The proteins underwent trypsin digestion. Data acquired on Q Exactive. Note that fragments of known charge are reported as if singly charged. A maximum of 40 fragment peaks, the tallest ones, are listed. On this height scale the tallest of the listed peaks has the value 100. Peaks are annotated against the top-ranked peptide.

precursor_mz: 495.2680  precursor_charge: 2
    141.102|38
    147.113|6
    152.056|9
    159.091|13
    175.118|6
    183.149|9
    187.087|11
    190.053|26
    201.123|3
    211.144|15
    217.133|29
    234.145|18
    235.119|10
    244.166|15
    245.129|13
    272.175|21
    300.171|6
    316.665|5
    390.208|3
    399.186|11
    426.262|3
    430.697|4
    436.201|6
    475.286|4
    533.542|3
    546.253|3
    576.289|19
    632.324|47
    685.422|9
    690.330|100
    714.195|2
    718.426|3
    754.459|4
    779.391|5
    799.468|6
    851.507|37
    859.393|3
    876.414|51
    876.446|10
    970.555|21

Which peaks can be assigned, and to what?
y1 = 147.113, a2 = 183.149, b2 = 211.144, y2 = 234.145, y6++ = 316.665, internal-PVSN(+0.98) = 399.186, y4 = 436.201, y6 = 632.324, y7 = 779.391, y8 = 876.446

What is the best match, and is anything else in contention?
LPFPVSN(+0.98)SK
Match probability: 98%
Next best: none in contention

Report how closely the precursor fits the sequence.
We calculate m/z 495.2688, so the error is -1.5 ppm.

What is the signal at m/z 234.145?
The identity of the m/z 234.145 peak is y2: the last 2 residues (SK), charge 1+.

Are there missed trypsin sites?
It has none.

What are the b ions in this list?
b2.